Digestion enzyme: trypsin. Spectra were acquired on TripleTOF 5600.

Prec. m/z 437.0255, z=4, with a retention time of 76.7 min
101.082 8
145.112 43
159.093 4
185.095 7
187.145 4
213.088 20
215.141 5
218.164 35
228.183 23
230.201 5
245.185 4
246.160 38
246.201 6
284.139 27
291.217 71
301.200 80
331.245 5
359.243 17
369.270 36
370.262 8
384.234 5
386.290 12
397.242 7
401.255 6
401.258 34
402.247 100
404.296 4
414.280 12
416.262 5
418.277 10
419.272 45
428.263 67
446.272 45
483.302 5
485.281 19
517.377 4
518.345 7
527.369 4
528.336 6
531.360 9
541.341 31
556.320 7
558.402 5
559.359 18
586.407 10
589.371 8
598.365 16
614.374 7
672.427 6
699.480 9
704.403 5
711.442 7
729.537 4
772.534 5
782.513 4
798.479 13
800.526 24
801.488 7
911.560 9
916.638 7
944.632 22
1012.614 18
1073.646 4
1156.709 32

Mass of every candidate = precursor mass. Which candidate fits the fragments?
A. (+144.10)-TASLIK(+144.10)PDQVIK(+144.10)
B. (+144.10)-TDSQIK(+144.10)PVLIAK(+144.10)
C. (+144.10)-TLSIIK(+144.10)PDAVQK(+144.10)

Chosen: C ((+144.10)-TLSIIK(+144.10)PDAVQK(+144.10)).

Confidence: 99%
Peaks accounted for:
291.217	y1
419.272	y2
518.345	y3
589.371	y4
704.403	y5
1073.646	y7
246.160	b1
359.243	b2
446.272	b3
559.359	b4
944.632	b6
1156.709	b8
614.374	b9(2+)
401.258	y2-H2O
402.247	y2-NH3
528.336	y7-H2O(2+)
428.263	b3-H2O
541.341	b4-H2O
218.164	a1
331.245	a2
418.277	a3
531.360	a4
916.638	a6
213.088	PD internal
386.290	IK(+144.10) internal
485.281	K(+144.10)PD internal
556.320	K(+144.10)PDA internal
598.365	IK(+144.10)PD internal